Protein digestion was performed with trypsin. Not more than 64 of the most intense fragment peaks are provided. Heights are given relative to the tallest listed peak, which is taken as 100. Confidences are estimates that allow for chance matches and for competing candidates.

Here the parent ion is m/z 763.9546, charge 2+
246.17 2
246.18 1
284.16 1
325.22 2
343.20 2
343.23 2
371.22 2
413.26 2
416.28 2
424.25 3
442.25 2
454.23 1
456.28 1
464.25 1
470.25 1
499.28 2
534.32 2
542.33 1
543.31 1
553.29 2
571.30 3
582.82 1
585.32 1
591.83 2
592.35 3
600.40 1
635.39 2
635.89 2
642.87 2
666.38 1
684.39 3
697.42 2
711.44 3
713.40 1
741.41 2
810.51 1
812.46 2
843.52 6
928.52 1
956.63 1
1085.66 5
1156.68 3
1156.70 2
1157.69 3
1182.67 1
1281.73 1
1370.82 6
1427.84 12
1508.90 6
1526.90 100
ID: VGTLAELKDALAVVK
Assignment confidence: high, 99%
Mods: none | Precursor error: -8.7 ppm | Matched intensity: 80% | Bond coverage: 11 of 14 | Observed mass: 1525.895 Da
Fragment matches: 246.18 is y2 +VK; 416.28 is y4 +AV; 600.40 is y6 +AL; 843.52 is y8 +KD; 956.63 is y9 +L; 1085.66 is y10 +E; 1156.70 is y11 +A; 635.39 is y12^2+ +L; 1370.82 is y13 +T; 1427.84 is y14 +G; 371.22 is b4; 442.25 is b5 +A; 571.30 is b6 +E; 684.39 is b7 +L; 1182.67 is b12; 591.83 is b12^2+; 1281.73 is b13 +V; 697.42 is y7-H2O; 413.26 is y8-H2O^2+; 534.32 is y10-H2O^2+; 424.25 is b5-H2O; 553.29 is b6-H2O; 666.38 is b7-H2O; 582.82 is b12-H2O^2+; 543.31 is a6; 1526.90 is prec; 343.20 is GTLA internal; 635.89 is y12^2+ iso1